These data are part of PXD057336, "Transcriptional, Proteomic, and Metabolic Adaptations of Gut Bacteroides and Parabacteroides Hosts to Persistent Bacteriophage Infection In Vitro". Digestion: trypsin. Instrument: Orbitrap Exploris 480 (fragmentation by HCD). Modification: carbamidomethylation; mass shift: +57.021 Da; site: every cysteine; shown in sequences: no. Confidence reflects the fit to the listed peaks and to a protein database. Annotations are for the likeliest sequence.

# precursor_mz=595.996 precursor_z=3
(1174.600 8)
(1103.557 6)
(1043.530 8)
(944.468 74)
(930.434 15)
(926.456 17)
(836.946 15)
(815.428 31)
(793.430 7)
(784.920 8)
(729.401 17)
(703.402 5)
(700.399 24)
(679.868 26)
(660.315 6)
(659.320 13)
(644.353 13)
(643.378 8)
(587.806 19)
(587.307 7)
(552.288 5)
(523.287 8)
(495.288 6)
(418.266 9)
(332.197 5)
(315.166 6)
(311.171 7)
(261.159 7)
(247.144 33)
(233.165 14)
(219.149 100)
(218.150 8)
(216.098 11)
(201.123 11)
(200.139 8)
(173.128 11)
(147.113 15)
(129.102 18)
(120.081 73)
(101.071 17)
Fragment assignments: 147.11: y1; 218.15: y2; 552.29: y10²⁺; 1174.60: y11; 587.81: y11²⁺; 644.35: y12²⁺; 679.87: y13²⁺; 729.40: y14²⁺; 793.43: y15²⁺; 836.95: y16²⁺; 201.12: b2; 784.92: b15²⁺; 129.10: y1-H2O; 200.14: y2-H2O; 311.17: b3-H2O; 173.13: a2; 315.17: internal-SQV; 101.07: imm(Q)
Top hit: ISQVAIANAEKESQVAK - near certain
Molecular formula: C76H132N22O27; Theoretical neutral mass: 1784.9632 Da; Matched intensity: 31%; Cleavages seen: 9 of 16; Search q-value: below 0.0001; Measured neutral mass: 1784.966 Da